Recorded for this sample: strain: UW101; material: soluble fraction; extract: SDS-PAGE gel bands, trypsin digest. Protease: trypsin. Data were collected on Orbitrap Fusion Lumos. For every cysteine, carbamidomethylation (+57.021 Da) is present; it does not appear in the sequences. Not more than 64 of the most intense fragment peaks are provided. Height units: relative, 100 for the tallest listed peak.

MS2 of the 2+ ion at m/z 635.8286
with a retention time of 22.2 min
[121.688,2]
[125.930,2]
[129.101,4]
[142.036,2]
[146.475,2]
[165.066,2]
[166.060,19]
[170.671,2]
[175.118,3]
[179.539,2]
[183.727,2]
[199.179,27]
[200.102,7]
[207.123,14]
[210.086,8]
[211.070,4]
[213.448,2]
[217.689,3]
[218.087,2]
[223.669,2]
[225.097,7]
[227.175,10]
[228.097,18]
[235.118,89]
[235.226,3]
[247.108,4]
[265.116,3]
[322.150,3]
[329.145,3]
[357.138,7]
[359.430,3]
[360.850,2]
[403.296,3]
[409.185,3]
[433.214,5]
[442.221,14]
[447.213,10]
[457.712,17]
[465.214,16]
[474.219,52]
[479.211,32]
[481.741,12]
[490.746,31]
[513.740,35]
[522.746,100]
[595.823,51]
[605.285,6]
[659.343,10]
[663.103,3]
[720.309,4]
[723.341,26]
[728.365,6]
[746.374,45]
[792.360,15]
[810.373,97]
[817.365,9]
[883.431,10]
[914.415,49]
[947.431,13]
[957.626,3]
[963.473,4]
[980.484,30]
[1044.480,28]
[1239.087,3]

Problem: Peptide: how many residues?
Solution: Residues: 11.

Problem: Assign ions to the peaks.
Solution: y1 at 175.118 | a2 at 199.179 | internal PH-CO at 207.123 | internal HS at 225.097 | b2 at 227.175 | internal PH at 235.118 | internal PHS at 322.150 | y8-CH4SO^2+ at 442.221 | y8-H2O^2+ at 465.214 | y8^2+ at 474.219 | y9-CH4SO^2+ at 490.746 | y9-H2O^2+ at 513.740 | y9^2+ at 522.746 | y6-CH4SO at 659.343 | y6 at 723.341 | y7-CH4SO at 746.374 | y7-H2O at 792.360 | y7 at 810.373 | y8-CH4SO at 883.431 | y8 at 947.431 | y9-CH4SO at 980.484 | y9 at 1044.480

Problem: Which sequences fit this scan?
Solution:
1) LIPHSSSLM[Oxidation]NR: 0.99